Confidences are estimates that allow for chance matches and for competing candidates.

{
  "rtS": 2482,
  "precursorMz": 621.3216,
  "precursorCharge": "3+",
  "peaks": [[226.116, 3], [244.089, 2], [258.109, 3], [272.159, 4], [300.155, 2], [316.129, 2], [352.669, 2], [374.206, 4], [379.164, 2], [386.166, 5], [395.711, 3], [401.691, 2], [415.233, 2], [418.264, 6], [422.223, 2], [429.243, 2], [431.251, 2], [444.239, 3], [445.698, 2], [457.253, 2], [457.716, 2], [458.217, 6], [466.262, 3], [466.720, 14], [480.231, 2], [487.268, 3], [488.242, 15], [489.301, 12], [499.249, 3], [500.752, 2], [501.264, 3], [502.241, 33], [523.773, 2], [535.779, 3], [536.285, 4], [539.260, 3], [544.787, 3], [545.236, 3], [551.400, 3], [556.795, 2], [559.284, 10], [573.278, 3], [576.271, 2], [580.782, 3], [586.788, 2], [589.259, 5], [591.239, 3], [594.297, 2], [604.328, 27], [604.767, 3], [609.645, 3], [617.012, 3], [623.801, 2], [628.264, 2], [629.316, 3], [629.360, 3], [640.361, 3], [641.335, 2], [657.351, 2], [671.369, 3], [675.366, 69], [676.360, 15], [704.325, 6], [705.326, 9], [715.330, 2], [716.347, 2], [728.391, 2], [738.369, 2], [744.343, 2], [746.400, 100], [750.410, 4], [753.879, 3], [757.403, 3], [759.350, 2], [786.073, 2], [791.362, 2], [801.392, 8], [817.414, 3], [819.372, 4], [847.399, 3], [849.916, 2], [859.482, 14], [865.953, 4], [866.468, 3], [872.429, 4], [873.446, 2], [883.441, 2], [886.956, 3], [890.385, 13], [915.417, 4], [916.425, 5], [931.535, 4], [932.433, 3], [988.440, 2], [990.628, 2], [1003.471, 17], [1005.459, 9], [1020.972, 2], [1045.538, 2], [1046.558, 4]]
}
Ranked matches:
* SGNKNQM[Oxidation]NLLAQEIASK (high, 90%)
Modified residues: oxidation on M7 | Chemical formula: C76H132N24O28S | Precursor mass error: +3.5 ppm | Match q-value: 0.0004 | Stretches of unproven order: S1-K4, N5-N8, Q12-E13, I14-K17
Peak labels: 258.109: int QE | 272.159: int IAS | 418.264: y4 | 445.698: b8^2+ | 502.241: b9^2+ | 594.297: b11^2+ | 657.351: y6-H2O | 675.366: y6 | 728.391: y7-H2O | 738.369: y13^2+ | 746.400: y7 | 849.916: b16-NH3^2+ | 859.482: y8 | 890.385: b8 | 1003.471: b9

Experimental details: Sample organism: Flavobacterium sp. F52. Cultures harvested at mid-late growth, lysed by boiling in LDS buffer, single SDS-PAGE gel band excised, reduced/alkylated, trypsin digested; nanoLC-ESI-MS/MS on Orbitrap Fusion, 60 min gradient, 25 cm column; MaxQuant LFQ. Experimental condition: strain: DSM2064 (UW101); material: whole cells; medium: minimal A medium with glucose. Proteolysis: trypsin. For these measurements the instrument was Orbitrap Fusion.